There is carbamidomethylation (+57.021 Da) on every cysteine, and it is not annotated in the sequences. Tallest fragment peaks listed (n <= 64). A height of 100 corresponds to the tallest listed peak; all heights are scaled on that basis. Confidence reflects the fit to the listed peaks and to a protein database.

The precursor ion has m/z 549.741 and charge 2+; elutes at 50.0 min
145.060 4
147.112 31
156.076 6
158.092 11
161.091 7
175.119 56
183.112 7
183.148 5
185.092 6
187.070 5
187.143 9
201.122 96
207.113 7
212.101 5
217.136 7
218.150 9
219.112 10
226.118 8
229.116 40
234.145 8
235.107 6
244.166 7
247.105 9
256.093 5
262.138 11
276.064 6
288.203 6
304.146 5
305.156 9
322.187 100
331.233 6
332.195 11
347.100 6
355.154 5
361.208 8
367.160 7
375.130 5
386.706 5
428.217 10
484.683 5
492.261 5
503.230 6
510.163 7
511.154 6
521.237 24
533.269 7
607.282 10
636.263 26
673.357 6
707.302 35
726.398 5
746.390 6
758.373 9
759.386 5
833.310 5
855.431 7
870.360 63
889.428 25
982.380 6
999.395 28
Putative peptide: VEYADCVDK
Assignment confidence: 0.99
PTMs: only the fixed ones | Monoisotopic mass: 1097.4699 Da | Bond coverage: 8 of 8 | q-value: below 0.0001 | From protein: Nucleoporin NUP188 (NUP188, Q5SRE5) | Location: 156-164 | Measured neutral mass: 1097.467 Da | Order taken from the database: none
Fragment assignments:
147.112	y1+
262.138	y2+
361.208	y3+
521.237	y4+
636.263	y5+
707.302	y6+
870.360	y7+
999.395	y8+
229.116	b2+
503.230	y4-H2O+
982.380	y8-NH3+
201.122	a2+
187.070	internal-AD
207.113	internal-YA-CO
235.107	internal-YA
276.064	internal-DC
347.100	internal-ADC
375.130	internal-DCV
510.163	internal-YADC

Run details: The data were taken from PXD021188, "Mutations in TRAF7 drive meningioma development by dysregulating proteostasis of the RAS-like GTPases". Sample: Homo sapiens. The sample: material: primary meningeal cells; extract: tryptic digest, total proteome. Peptides were generated by digestion with trypsin. Instrument for these spectra: Q Exactive HF.